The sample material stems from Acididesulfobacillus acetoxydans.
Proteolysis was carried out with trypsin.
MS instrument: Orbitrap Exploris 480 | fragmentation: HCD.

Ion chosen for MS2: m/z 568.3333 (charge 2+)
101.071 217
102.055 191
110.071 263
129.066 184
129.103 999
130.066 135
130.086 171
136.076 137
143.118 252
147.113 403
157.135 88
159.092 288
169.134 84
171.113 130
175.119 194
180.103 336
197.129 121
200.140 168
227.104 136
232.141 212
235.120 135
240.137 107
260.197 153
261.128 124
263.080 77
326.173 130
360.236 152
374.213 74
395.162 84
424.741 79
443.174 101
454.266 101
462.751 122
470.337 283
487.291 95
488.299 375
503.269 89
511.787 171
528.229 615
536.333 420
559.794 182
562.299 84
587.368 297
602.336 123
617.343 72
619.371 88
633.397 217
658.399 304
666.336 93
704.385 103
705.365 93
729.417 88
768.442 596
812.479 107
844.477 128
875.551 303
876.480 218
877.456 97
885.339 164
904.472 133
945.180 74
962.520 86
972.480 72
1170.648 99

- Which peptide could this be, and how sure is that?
  LM[+15.9949]NKYPLIK
Confidence in the match: high

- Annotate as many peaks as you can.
  129.103,y1-H2O
130.086,y1-NH3
136.076,immonium Y
147.113,y1
197.129,b2-CH4SO
260.197,y2
261.128,b2
470.337,y4
503.269,b4
511.787,y8 2+
536.333,prec-CH4SO 2+
602.336,b5-CH4SO
633.397,y5
666.336,b5
875.551,y7
876.480,b7